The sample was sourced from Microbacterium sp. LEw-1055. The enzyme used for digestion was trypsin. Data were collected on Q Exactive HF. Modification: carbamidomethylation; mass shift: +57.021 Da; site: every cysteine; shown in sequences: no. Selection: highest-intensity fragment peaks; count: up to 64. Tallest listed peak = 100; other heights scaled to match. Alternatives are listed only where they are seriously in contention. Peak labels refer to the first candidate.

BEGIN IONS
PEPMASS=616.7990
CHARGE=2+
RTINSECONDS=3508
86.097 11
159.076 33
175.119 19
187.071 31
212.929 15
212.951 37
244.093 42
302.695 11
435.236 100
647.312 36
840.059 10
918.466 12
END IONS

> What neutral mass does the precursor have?
Multiplying (m/z − 1.00728) by 2 gives a neutral mass of 1231.583 Da.

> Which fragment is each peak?
86.097 = imm(L/I); 159.076 = a2; 175.119 = y1; 187.071 = b2; 244.093 = b3; 435.236 = y3; 647.312 = y5; 918.466 = y8

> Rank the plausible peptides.
DAGATGLPDPYR [99%]

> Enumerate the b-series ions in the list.
b2 and b3.

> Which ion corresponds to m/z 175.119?
The peak at m/z 175.119 is the ion y1, which here means the last residue (R), charge 1+.

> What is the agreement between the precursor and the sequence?
The error is +0.1 ppm relative to the theoretical m/z of 616.7989.

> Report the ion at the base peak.
The peak at m/z 435.236 is y3: the last 3 residues (PYR), charge 1+.